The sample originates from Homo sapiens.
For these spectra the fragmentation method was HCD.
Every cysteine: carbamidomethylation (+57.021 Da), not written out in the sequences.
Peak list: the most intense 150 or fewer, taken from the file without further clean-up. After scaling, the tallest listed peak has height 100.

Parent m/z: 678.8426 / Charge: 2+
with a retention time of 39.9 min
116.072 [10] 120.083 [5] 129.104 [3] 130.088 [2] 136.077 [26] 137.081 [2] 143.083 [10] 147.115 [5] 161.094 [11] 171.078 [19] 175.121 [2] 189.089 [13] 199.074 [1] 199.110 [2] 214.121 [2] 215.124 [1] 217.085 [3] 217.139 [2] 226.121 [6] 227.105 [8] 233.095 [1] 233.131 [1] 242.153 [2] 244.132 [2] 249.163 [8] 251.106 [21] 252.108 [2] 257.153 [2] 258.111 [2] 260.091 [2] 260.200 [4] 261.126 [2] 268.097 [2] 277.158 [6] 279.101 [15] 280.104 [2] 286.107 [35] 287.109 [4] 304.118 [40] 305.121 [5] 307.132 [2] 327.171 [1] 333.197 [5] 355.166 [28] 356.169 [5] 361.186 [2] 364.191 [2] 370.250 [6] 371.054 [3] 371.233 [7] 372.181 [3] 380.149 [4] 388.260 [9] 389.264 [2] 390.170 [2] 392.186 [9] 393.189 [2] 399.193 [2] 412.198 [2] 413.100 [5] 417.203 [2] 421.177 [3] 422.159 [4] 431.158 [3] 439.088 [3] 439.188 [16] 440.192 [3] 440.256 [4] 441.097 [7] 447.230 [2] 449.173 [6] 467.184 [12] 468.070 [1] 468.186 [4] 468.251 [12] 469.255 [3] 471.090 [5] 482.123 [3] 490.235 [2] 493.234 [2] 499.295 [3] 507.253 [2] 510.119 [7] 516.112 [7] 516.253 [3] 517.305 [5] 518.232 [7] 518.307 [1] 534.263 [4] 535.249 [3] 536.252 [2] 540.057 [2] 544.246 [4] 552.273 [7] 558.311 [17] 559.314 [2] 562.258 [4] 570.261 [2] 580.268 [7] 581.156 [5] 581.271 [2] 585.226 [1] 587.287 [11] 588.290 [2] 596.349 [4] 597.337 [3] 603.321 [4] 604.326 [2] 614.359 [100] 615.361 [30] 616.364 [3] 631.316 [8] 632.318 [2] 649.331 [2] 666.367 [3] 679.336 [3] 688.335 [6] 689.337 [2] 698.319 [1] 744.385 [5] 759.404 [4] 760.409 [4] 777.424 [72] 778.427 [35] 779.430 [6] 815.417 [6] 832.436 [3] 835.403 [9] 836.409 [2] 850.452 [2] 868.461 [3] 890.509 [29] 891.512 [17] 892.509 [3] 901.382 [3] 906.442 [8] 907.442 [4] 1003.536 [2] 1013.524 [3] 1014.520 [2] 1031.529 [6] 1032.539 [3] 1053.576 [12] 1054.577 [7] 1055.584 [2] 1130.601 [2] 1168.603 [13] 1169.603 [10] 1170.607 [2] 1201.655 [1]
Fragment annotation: 147.115 y_1 +K; 260.200 y_2 +L; 388.260 y_3 +Q; 517.305 y_4 +E; 614.359 y_5 +P; 777.424 y_6 +Y; 890.509 y_7 +L; 1053.576 y_8 +Y; 1168.603 y_9 +D; 189.089 b_2 +ST; 304.118 b_3 +D; 467.184 b_4 +Y; 580.268 b_5 +L; 129.104 y_1-H2O; 130.088 y_1-NH3; 370.250 y_3-H2O; 371.233 y_3-NH3; 499.295 y_4-H2O; 596.349 y_5-H2O; 597.337 y_5-NH3; 171.078 b_2-H2O; 286.107 b_3-H2O; 449.173 b_4-H2O; 562.258 b_5-H2O; 161.094 a_2; 439.188 a_4; 552.273 a_5; 199.074 TD-H2O internal; 199.110 PE-CO internal; 217.085 TD internal; 227.105 PE internal; 233.131 YP-CO internal; 242.153 QL internal; 249.163 YL-CO internal; 251.106 DY-CO internal; 258.111 EQ internal; 261.126 YP internal; 277.158 YL internal; 279.101 DY internal; 355.166 PEQ internal; 380.149 TDY internal; 390.170 YPE internal; 392.186 DYL internal; 468.251 PEQL internal; 493.234 TDYL internal; 518.232 YPEQ internal; 136.077 immonium Y; 137.081 immonium Y iso1; 252.108 DY-CO internal iso1; 280.104 DY internal iso1; 287.109 b_3-H2O iso1; 305.121 b_3 iso1; 356.169 PEQ internal iso1; 389.264 y_3 iso1; 393.189 DYL internal iso1; 440.192 a_4 iso1; 468.186 b_4 iso1; 469.255 PEQL internal iso1; 518.307 y_4 iso1; 581.271 b_5 iso1; 615.361 y_5 iso1; 616.364 y_5 iso2; 778.427 y_6 iso1; 779.430 y_6 iso2; 891.512 y_7 iso1; 892.509 y_7 iso2; 1054.577 y_8 iso1; 1055.584 y_8 iso2; 1169.603 y_9 iso1; 1170.607 y_9 iso2
Sequence: STDYLYPEQLK
Estimated confidence: firm
Chemical formula: C62H93N13O21
Precursor error: +7.2 ppm
Protein: Urokinase-type plasminogen activator (PLAU, P00749)
Protein positions: 323-333
Taxon: Homo sapiens